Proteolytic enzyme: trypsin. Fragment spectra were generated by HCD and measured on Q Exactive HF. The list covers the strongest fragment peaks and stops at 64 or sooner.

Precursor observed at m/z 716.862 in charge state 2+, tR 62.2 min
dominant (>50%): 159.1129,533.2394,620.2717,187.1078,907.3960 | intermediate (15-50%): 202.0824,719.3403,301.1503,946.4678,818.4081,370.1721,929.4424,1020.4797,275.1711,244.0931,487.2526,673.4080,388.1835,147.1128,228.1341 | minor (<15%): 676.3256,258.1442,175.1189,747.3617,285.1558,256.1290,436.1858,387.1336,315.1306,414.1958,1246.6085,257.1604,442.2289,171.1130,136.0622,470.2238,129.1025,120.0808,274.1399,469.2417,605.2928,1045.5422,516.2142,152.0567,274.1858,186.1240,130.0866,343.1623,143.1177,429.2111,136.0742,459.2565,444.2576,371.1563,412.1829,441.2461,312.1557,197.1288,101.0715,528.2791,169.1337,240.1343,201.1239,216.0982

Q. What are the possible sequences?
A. SVSNVQVVSPC(cam)Q(deam)K
Confidence in the match: 0.85

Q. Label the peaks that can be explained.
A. 159.11: a2 | 533.24: y4 | 620.27: y5 | 187.11: b2 | 202.08: int(SN) | 719.34: y6 | 301.15: int(VSN) | 946.47: y8 | 818.41: y7 | 370.17: b4-H2O | 929.44: y8-NH3 | 487.25: b5 | 388.18: b4 | 147.11: y1 | 228.13: int(VQ) | 258.14: y2-H2O | 256.13: b3-H2O | 436.19: y3 | 387.13: int(PC(cam)Q(deam)) | 1246.61: y11 | 470.22: b5-NH3 | 129.10: y1-H2O | 274.14: b3 | 469.24: b5-H2O | 1045.54: y9 | 516.21: y4-NH3 | 130.09: y1-NH3 | 429.21: int(SNVQ) | 459.26: a5 | 371.16: b4-NH3 | 441.25: int(NVQV) | 101.07: Q immonium

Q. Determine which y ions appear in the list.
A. y1, y3, y4, y5, y6, y7, y8, y9 and y11.

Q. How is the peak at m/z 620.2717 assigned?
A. m/z 620.2717, ion y5, the last 5 residues (SPCQK), charge 1+.